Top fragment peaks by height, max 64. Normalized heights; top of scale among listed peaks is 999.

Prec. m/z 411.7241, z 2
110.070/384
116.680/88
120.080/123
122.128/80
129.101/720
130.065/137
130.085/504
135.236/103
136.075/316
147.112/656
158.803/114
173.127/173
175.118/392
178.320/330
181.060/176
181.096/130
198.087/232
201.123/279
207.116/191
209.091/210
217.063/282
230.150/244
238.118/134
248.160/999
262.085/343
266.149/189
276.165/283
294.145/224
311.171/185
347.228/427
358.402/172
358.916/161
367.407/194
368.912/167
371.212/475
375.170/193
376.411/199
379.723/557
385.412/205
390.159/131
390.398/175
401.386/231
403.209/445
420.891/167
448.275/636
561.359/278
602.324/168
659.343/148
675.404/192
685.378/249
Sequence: M[+15.9949]NLTVTK
Certainty: 0.99
Close rivals: none
Elemental formula: C34H63N9O12S
Monoisotopic mass: 821.4317 Da
Share of listed intensity explained: 48%
Backbone bonds with an ion: 6 of 6
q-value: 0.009
Observed mass: 821.434 Da
Order not shown by the fragments: none
Peak assignments:
y2+ 248.160
y1-H2O+ 129.101
y1+ 147.112
y4+ 448.275
precursor-CH4SO++ 379.723
y1-NH3+ 130.085
precursor-NH3++ 403.209
y3+ 347.228
b2+ 262.085
y5+ 561.359
y2-H2O+ 230.150
b2-CH4SO+ 198.087
b3+ 375.170
y6+ 675.404
b3-CH4SO+ 311.171

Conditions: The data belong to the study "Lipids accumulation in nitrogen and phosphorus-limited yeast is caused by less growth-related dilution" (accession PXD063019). Organisms in this study: Yarrowia lipolytica and Rhodotorula toruloides. Recorded for this sample: strain: IFO0880; material: cells; method: label-free data-dependent acquisition, Orbitrap Fusion Lumos. enzyme=trypsin. The technique used to fragment the peptides was HCD.